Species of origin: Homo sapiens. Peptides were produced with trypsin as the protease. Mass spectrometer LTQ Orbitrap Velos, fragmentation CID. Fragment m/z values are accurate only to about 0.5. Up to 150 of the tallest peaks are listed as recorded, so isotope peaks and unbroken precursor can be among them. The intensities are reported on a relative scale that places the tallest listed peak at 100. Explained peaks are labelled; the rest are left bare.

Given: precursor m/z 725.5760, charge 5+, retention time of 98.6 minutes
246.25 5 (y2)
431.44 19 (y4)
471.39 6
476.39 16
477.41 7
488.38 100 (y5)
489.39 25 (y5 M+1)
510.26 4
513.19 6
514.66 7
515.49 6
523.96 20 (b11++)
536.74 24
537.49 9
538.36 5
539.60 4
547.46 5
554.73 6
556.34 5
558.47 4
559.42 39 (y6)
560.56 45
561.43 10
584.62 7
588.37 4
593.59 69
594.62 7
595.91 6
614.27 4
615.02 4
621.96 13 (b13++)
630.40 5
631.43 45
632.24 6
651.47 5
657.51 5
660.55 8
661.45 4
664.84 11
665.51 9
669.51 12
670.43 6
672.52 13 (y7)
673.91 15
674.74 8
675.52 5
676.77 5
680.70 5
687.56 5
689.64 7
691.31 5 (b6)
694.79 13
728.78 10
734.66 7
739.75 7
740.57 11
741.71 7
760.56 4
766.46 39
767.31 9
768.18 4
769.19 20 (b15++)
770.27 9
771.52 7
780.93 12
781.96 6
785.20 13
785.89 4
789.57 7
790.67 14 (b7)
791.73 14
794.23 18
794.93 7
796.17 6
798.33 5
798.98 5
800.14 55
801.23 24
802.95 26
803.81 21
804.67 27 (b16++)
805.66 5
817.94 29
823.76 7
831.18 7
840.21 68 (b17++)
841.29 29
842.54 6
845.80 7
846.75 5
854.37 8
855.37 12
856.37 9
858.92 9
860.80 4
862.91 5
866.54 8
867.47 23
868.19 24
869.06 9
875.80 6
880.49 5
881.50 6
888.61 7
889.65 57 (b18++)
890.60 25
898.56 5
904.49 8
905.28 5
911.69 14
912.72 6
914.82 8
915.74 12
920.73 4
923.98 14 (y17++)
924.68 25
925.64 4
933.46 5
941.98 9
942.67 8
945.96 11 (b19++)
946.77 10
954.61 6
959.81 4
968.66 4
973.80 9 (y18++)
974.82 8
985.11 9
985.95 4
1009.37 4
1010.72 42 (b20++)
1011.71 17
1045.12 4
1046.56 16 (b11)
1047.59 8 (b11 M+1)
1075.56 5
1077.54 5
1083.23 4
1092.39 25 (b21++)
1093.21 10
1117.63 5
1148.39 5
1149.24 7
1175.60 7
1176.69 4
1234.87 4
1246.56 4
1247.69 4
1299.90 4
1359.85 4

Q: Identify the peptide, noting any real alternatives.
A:
  GNYAERVGAGAPVYMAAVLEYLTAEILELAGNAAR	99%

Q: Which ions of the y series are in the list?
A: y2, y4, y5, y6, y7, y17 and y18.

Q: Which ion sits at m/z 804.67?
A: It is b16++ at m/z 804.67: the first 16 residues (GNYAERVGAGAPVYMA), charge 2+.

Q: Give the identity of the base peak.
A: For m/z 488.38, the assignment is y5: the last 5 residues (GNAAR), charge 1+.

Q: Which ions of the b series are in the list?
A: b6, b7, b11, b13, b15, b16, b17, b18, b19, b20 and b21.